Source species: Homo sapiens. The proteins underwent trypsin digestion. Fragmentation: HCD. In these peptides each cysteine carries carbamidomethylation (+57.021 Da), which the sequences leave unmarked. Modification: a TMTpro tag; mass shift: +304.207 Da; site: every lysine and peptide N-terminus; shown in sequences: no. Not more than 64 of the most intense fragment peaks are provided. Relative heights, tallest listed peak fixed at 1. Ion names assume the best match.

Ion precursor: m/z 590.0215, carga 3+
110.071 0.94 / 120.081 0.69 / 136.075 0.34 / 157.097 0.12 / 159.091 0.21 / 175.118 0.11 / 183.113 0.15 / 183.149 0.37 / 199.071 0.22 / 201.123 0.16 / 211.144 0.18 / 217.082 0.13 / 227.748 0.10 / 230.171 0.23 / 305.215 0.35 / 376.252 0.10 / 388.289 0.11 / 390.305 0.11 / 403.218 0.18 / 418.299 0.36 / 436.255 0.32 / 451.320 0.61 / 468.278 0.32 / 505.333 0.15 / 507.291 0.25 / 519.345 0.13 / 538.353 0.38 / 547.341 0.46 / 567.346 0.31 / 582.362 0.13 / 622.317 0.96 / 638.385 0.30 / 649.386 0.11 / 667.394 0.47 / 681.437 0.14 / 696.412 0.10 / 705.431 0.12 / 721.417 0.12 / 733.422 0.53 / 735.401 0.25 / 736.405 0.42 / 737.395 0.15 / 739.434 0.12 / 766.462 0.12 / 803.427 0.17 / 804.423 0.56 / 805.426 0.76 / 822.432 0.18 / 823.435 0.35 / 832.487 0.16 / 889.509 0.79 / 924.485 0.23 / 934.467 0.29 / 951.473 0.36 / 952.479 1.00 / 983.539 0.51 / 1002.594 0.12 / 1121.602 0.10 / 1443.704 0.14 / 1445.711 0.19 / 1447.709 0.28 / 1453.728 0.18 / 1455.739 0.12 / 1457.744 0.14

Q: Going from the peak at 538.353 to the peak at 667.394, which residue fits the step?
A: The difference is 129.041, which corresponds to glutamate (E), residue mass 129.043.

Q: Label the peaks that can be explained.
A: 451.32 is y1, 538.35 is y2, 667.39 is y3, 766.46 is y4, 418.30 is b1, 547.34 is b2, 733.42 is b3, 832.49 is b4, 889.51 is b5, 1002.59 is b6, 649.39 is y3-18, 390.31 is a1, 519.35 is a2, 705.43 is a3, 159.09 is W immonium, 305.22 is cleaved tag

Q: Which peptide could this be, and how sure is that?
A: LEWVGLVESK
Conf.: secure, 99%